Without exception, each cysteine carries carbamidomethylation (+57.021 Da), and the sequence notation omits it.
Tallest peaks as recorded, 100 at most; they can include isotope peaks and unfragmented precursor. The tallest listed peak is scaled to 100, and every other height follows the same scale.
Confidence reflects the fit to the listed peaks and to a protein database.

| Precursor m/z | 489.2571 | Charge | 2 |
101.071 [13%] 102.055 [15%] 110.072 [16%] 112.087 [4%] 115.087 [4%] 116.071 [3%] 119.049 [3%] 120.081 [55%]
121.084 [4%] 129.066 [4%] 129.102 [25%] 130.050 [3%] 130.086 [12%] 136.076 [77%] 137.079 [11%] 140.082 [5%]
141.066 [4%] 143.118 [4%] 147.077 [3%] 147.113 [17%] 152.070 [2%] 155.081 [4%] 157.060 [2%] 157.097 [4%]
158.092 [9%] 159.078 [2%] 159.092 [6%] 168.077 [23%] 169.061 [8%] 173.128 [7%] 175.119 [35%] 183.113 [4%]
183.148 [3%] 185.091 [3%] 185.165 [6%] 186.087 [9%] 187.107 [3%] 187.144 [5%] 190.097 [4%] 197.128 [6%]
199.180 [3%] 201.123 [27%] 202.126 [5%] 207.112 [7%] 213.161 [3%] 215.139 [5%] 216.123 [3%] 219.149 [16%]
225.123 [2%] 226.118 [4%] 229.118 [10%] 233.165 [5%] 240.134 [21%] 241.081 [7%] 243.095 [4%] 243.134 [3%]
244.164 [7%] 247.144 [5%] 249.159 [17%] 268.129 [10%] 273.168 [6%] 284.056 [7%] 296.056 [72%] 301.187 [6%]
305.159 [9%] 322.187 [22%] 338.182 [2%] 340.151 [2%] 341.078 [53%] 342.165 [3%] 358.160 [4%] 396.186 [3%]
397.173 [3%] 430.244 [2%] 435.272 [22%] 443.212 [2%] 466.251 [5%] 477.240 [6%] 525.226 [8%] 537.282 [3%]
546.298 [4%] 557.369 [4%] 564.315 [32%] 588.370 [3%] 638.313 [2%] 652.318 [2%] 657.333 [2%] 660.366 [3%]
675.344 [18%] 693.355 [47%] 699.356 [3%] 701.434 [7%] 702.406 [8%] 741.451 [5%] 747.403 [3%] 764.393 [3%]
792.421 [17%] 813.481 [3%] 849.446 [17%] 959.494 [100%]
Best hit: QGVEEIFR
How sure: very high, 99%
Other contenders: none in contention
Calculated monoisotopic mass: 976.4978 Da
Backbone bonds with an ion: 7 of 7
Source protein: Nebulin isoform X1 (neb, A0AC58GGB3)
Species: Danio rerio
Marked peaks: 101.071: a1; 102.055: imm(E); 112.087: imm(R-NH3); 120.081: imm(F); 121.084: imm(F) iso1; 158.092: a2; 168.077: b2-H2O; 169.061: b2-NH3; 175.119: y1; 186.087: b2; 268.129: b3-NH3; 305.159: y2-NH3; 322.187: y2; 340.151: internal VEE-H2O; 358.160: internal VEE; 396.186: b4-H2O; 397.173: b4-NH3; 435.272: y3; 525.226: b5-H2O; 546.298: y4-H2O; 564.315: y4; 638.313: b6-H2O; 675.344: y5-H2O; 693.355: y5; 792.421: y6; 849.446: y7

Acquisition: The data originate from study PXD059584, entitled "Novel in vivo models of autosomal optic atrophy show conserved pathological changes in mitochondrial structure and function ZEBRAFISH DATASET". organism=Danio rerio. Sample conditions: material: larval heads. Enzymatic digestion was performed using trypsin. The instrument in this experiment was Q Exactive. Fragment peaks have been charge-reduced to 1+ wherever their charge could be determined.